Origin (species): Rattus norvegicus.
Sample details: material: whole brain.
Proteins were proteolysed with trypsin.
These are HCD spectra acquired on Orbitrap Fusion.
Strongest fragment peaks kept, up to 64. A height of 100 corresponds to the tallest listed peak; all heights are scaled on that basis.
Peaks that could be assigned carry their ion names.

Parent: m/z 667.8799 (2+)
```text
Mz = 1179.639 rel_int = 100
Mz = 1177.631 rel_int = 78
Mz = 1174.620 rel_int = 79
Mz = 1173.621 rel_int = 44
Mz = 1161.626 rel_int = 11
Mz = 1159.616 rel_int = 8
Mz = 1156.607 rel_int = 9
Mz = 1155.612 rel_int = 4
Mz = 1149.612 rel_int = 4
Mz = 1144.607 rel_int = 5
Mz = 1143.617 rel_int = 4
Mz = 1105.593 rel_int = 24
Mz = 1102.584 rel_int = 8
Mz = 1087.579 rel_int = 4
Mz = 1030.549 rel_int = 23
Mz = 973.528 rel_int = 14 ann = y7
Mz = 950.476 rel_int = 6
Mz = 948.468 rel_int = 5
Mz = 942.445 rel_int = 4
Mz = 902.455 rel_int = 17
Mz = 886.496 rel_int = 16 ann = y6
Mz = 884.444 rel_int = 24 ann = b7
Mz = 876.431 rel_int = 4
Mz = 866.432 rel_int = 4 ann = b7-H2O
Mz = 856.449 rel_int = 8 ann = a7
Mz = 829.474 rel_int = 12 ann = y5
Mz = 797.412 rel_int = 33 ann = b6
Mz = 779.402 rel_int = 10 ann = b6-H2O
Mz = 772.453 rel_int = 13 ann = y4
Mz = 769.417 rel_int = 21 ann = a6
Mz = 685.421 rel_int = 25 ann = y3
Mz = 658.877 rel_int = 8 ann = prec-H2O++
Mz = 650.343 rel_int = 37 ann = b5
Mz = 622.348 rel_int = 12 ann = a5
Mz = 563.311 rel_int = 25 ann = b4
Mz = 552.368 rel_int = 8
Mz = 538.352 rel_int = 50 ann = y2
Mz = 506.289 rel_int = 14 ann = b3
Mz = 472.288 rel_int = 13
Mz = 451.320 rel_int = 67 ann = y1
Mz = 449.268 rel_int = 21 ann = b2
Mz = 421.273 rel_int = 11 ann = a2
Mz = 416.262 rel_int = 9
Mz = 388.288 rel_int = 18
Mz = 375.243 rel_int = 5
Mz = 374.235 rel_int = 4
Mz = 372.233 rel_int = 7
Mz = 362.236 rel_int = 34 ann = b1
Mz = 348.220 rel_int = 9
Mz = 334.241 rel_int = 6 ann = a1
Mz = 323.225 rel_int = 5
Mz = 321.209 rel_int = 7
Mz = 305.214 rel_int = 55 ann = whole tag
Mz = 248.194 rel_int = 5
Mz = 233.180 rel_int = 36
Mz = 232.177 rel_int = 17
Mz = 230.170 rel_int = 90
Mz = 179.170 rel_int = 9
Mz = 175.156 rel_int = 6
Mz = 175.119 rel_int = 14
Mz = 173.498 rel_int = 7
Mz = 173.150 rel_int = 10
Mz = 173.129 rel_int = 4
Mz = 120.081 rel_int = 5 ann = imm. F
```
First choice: [TMTpro]-GSGGSFSK[TMTpro] (confidence 99%)
Formula: C46[13C]14H97N11[15N]4O18 | Bonds covered: 7 of 7 | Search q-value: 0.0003 | Neutral mass: 1333.745 Da | Residues whose order the peaks leave open: none